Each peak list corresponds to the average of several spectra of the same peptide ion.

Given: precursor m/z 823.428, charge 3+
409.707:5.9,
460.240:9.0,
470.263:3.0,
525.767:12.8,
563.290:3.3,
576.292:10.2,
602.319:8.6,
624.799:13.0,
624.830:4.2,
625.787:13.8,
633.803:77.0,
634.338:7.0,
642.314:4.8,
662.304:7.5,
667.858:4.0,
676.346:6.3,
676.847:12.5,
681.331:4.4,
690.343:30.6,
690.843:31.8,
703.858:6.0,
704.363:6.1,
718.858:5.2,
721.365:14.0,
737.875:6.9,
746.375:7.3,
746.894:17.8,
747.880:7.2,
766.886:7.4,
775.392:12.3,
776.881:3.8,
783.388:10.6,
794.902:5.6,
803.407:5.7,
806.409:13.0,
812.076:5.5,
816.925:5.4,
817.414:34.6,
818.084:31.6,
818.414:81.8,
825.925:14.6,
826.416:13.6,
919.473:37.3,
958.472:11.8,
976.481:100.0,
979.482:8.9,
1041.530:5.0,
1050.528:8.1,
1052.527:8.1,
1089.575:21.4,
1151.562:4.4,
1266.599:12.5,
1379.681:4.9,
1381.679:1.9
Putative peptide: NVVHQLDLMTDLLGTPSAESISK, confident
PTMs: none
Chemical formula: C106H178N28O37S
Theoretical neutral mass: 2467.2628 Da
Intensity explained: 78%
Backbone bonds with an ion: 12 of 22
Stretches of unproven order: N1-D7, E19-K23
Labelled peaks:
563.29  y5
634.34  y6
721.37  y7
818.41  y8
409.71  y8^2+
976.48  y10
1089.58  y11
806.41  b7
919.47  b8
460.24  b8^2+
1050.53  b9
525.77  b9^2+
1151.56  b10
576.29  b10^2+
1266.60  b11
633.80  b11^2+
1379.68  b12
690.34  b12^2+
746.89  b13^2+
775.39  b14^2+
825.93  b15^2+
958.47  y10-H2O
624.80  b11-H2O^2+
681.33  b12-H2O^2+
737.88  b13-H2O^2+
766.89  b14-NH3^2+
816.93  b15-H2O^2+
1052.53  b20-H2O^2+
817.41  precursor-H2O^3+
690.84  b12^2+ 13C
826.42  b15^2+ 13C

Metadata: Sample origin: Zea mays. Acquired with CID fragmentation.